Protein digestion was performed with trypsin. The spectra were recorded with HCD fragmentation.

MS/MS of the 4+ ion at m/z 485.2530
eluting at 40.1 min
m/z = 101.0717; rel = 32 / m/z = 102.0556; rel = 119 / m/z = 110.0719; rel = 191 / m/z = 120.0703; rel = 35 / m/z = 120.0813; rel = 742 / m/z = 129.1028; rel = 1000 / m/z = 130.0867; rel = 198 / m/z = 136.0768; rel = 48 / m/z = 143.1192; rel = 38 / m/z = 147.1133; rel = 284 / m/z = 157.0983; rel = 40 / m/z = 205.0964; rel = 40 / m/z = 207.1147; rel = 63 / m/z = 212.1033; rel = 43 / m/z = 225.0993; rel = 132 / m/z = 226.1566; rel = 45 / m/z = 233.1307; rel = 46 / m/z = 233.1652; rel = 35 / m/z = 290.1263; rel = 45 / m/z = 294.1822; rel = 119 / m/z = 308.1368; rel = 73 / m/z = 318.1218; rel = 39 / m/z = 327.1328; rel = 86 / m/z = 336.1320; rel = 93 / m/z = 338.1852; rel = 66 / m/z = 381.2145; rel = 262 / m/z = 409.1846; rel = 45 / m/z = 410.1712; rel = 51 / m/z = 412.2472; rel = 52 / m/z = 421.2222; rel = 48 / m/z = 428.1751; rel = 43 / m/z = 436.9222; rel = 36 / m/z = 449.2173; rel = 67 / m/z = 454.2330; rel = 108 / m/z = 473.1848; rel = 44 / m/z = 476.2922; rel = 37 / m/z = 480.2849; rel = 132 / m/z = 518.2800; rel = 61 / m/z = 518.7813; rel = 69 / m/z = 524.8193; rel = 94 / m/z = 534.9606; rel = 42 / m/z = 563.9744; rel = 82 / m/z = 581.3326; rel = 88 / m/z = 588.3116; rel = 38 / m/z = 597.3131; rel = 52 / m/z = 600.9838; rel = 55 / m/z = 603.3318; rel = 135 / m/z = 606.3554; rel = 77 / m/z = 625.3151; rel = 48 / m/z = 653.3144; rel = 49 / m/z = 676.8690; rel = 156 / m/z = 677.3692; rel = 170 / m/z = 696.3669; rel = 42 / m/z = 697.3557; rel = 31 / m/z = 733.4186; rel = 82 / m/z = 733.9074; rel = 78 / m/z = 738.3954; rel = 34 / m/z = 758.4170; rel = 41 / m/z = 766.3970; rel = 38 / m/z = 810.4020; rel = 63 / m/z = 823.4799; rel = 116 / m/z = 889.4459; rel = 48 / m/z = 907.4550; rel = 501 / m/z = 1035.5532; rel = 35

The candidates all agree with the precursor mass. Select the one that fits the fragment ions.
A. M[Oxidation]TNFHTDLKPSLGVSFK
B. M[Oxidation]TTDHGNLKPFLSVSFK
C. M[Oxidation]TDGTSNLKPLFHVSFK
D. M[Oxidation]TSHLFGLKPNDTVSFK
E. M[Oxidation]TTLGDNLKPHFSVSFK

Answer D: M[Oxidation]TSHLFGLKPNDTVSFK.

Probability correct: 99%
Fragment ions: Imm-H (110.0719), Imm-F (120.0813), y1-H2O (129.1028), y1-NH3 (130.0867), y1 (147.1133), int FG (205.0964), int PN (212.1033), int SH (225.0993), int KP (226.1566), y2 (294.1822), int PND (327.1328), int SHL (338.1852), y3 (381.2145), b4-CH4SO (409.1846), y8++ (454.2330), b4 (473.1848), y4 (480.2849), y9++ (518.2800), y9++ isotope (518.7813), y14+++ (534.9606), y15+++ (563.9744), y5 (581.3326), y11++ (603.3318), y12++ (676.8690), y12++ isotope (677.3692), y6 (696.3669), y13++ (733.4186), y7 (810.4020), y8-H2O (889.4459), y8 (907.4550), y9 (1035.5532)